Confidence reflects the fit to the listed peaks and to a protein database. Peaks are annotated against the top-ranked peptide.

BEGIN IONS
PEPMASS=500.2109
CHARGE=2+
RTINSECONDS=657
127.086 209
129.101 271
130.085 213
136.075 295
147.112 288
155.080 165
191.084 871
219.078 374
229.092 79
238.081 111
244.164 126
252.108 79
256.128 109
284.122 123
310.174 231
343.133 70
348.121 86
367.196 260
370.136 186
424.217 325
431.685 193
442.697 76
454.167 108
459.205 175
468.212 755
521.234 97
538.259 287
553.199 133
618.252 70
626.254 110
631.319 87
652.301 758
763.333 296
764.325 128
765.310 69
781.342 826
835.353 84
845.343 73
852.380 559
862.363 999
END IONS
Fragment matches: y(1) +K at 147.112; y(2) +Y at 310.174; y(3) +G at 367.196; y(4) +G at 424.217; y(5) +N at 538.259; y(6) +N at 652.301; y(7) +E at 781.342; y(8) +A at 852.380; b(2) +M[+15.9949]A at 219.078; b(3) +E at 348.121; y(1)-H2O at 129.101; y(1)-NH3 at 130.085; y(5)-NH3 at 521.234; y(7)-H2O at 763.333; y(8)-NH3 at 835.353; b(2)-CH4SO at 155.080; b(3)-CH4SO at 284.122; a(2) at 191.084; p-CH4SO++ at 468.212; NN internal at 229.092; NNGG internal at 343.133; imm(Y) at 136.075
Putative peptide: M[+15.9949]AENNGGYK - near certain, 99%
Theoretical neutral mass: 998.4127 Da
Backbone bonds with an ion: 8 of 8

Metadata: Proteolytic enzyme: trypsin. Instrument and fragmentation method: Orbitrap Fusion Lumos, HCD.